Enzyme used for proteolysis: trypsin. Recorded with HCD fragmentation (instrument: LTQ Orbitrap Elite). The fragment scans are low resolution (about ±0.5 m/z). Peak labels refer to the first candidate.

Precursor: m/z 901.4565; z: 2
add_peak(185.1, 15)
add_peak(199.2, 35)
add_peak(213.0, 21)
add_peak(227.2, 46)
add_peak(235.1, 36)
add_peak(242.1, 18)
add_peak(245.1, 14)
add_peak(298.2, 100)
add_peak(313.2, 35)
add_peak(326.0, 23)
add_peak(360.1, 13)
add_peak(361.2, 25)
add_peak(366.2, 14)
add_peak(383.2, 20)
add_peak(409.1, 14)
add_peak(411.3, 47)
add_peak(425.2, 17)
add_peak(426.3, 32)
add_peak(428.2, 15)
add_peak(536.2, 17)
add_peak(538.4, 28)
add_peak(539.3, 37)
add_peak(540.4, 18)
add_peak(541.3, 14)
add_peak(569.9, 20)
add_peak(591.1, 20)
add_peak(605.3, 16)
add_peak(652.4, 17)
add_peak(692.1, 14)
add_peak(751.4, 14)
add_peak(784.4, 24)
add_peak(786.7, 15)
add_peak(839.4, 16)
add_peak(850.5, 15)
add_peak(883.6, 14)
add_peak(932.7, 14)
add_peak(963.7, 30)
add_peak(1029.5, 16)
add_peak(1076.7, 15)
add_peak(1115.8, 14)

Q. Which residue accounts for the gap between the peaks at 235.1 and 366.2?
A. gap=131.1; residue=methionine (M); residue mass=131.0

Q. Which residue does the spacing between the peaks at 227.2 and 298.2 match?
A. Spacing 71.0 -> alanine (A), residue mass 71.0.

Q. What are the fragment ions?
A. 199.2 is a2 | 227.2 is b2 | 235.1 is y2 | 298.2 is b3 | 366.2 is y3 | 411.3 is b4 | 539.3 is b5 | 540.4 is b5 M+1 | 751.4 is b7 | 839.4 is y7 | 963.7 is b9 | 1076.7 is b10

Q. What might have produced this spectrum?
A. {"IIALQPDLVLMDNMTD": "confident, 99%"}

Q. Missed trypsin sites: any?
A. None.

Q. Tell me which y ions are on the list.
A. y2, y3 and y7.

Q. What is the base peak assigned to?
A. m/z 298.2, ion b3, the first 3 residues (IIA), charge 1+.

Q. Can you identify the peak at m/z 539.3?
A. mz=539.3; ion=b5; description=the first 5 residues (IIALQ), charge 1+